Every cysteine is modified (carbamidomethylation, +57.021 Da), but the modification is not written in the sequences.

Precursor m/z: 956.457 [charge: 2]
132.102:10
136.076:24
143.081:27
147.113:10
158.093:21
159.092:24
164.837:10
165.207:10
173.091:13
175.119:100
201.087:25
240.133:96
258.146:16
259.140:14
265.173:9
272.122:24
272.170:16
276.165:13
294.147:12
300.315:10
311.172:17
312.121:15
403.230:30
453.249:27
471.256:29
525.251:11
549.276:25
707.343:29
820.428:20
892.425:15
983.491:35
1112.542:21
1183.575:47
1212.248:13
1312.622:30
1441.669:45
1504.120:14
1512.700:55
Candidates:
- AAEKAEEAEYLSAWSTR: almost certain
Elemental formula: C83H126N22O30
Intensity explained: 79%
Bond coverage: 13 of 16
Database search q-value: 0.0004
Source protein: Trichohyalin-plectin-homology domain-containing protein (CHLRE_02g078550v5, A0A2K3E0E3)
Position in protein: 349-365
Measured neutral mass: 1910.899 Da
Order not shown by the fragments: S12-A13, W14-S15
Interpreted peaks: 175.119 y1, 240.133 internal EK-H2O, 1512.700 y13, 1183.575 y10, 1441.669 y12, 983.491 y8, 1312.622 y11, 471.256 b5, 707.343 y6, 143.081 b2, 453.249 b5-H2O, 201.087 internal AE, 549.276 y4, 159.092 imm. W, 136.076 imm. Y, 272.122 b3, 158.093 y1-NH3, 1112.542 y9, 820.428 y7, 258.146 internal EK, 259.140 y2-NH3, 173.091 internal AE-CO, 276.165 y2

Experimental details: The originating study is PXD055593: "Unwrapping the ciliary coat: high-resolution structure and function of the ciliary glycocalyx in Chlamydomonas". The material is from Chlamydomonas reinhardtii. The sample: strain: M32; genotype: wild type; material: isolated cilia. Enzyme used for proteolysis: trypsin. The measurements used Q Exactive HF as the mass spectrometer and HCD for fragmentation.